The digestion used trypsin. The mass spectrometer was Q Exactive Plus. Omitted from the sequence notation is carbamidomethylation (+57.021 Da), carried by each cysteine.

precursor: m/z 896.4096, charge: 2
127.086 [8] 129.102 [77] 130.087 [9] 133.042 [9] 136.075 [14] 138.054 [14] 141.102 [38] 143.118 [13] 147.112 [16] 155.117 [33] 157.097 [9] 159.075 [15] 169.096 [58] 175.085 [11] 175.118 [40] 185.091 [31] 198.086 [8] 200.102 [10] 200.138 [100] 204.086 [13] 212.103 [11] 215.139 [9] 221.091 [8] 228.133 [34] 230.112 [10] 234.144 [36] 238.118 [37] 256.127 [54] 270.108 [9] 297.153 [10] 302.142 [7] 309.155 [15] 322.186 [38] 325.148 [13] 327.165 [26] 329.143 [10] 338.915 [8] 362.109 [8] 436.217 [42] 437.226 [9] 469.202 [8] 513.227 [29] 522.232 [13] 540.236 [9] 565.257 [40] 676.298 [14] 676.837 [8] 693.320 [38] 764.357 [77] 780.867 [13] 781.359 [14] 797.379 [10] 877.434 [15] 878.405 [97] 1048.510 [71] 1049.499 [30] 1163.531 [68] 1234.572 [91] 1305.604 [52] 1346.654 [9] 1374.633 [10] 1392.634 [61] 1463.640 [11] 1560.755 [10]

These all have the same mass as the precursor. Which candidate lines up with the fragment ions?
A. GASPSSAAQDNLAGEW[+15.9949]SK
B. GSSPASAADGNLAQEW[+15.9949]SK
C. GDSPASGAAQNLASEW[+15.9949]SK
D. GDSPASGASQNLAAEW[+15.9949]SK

Option B: GSSPASAADGNLAQEW[+15.9949]SK.

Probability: 0.90
Interpreted peaks: 147.112 -> y1 | 234.144 -> y2 | 436.217 -> y3 | 565.257 -> y4 | 693.320 -> y5 | 764.357 -> y6 | 877.434 -> y7 | 1048.510 -> y9 | 1163.531 -> y10 | 1234.572 -> y11 | 1305.604 -> y12 | 1392.634 -> y13 | 780.867 -> y15(2+) | 329.143 -> b4 | 129.102 -> y1-H2O | 130.087 -> y1-NH3 | 676.298 -> y5-NH3 | 1374.633 -> y13-H2O | 469.202 -> b6-H2O | 540.236 -> b7-H2O | 141.102 -> int(PA-CO) | 157.097 -> int(SP-CO) | 159.075 -> int(AS) | 169.096 -> int(PA) | 185.091 -> int(SP) | 200.102 -> int(AQ) | 200.138 -> int(NL-CO) | 212.103 -> int(ASA-H2O) | 228.133 -> int(NL) | 230.112 -> int(ASA) | 238.118 -> int(SPA-H2O) | 256.127 -> int(SPA) | 327.165 -> int(PASA) | 513.227 -> int(PASAAD)